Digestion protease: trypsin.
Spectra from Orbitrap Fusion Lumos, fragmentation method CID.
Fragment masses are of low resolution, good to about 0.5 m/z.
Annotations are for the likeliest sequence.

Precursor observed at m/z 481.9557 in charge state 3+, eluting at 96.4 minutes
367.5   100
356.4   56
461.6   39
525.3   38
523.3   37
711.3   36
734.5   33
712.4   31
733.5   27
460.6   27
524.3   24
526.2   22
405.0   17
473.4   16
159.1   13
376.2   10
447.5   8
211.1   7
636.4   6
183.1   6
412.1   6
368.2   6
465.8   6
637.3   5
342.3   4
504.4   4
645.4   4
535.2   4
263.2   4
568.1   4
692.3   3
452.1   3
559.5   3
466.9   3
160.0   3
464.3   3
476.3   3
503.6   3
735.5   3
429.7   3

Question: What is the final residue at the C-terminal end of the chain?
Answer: K, lysine.

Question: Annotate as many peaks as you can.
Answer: 159.1 imm W, 263.2 b3^2+, 356.4 b4^2+, 367.5 y4^2+, 376.2 y1, 405.0 b5^2+, 460.6 y5^2+, 461.6 b6^2+, 523.3 y2, 525.3 b3, 636.4 y3, 711.3 b4, 733.5 y4

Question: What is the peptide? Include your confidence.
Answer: [+229.1629]-SAHWPIFK[+229.1629]
Certainty: 99%

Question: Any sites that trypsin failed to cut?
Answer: Missed sites: 0.

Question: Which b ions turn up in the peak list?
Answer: b3, b4, b5 and b6.